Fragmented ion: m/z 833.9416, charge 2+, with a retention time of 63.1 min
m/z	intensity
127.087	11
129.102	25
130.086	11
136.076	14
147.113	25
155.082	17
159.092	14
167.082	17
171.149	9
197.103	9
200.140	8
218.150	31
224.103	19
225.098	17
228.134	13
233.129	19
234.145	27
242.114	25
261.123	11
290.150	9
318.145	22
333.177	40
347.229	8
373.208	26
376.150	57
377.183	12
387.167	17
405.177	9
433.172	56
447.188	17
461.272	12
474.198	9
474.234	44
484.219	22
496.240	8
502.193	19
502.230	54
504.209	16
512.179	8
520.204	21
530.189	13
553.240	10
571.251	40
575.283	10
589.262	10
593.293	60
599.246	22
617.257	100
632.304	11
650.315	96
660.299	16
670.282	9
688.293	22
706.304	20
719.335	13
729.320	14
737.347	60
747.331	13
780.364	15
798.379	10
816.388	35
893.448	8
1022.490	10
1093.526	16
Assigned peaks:
mz,ion
147.11,y1 +K
234.15,y2 +S
347.23,y3 +I
461.27,y4 +N
780.36,b8
893.45,b9 +I
1022.49,b10 +E
1093.53,b11 +A
129.10,y1-H2O
130.09,y1-NH3
171.15,a2
Candidates, best first:
#1 VVSHN[Deamidated]GNAIEAINISK, 70%
#2 VVSHNGN[Deamidated]AIEAINISK, 10%
These differ only in where the modification sits.
Measured neutral mass: 1665.869 Da

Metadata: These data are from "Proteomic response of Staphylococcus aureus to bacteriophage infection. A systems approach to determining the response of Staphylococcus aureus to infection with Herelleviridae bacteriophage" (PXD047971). Organism of origin: Staphylococcus aureus. Experimental condition: strain: SA191REV (sequence type 239); material: cells; medium: LB. The digestion used trypsin. Spectrometer: Q Exactive HF.